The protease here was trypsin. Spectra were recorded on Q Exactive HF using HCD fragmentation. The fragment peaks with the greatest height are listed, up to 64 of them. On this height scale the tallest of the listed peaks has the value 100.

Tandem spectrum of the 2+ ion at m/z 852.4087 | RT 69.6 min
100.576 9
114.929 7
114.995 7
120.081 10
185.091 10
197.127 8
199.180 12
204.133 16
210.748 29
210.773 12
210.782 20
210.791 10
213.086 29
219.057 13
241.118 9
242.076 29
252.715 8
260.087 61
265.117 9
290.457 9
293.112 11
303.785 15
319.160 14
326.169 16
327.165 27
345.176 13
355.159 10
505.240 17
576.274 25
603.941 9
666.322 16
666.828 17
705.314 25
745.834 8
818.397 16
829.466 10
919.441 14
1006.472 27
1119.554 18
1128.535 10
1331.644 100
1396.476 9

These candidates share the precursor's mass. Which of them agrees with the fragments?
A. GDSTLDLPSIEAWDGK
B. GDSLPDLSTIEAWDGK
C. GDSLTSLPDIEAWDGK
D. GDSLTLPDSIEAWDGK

B, peptide GDSLPDLSTIEAWDGK.

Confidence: 0.99
Fragment annotation:
185.091: internal PD-CO
204.133: y2
213.086: internal PD
242.076: b3-H2O
260.087: b3
319.160: y3
326.169: internal LPD
355.159: b4-H2O
505.240: y4
576.274: y5
666.322: y12(2+)
666.828: y12(2+) iso1
705.314: y6
818.397: y7
919.441: y8
1006.472: y9
1119.554: y10
1128.535: b11
1331.644: y12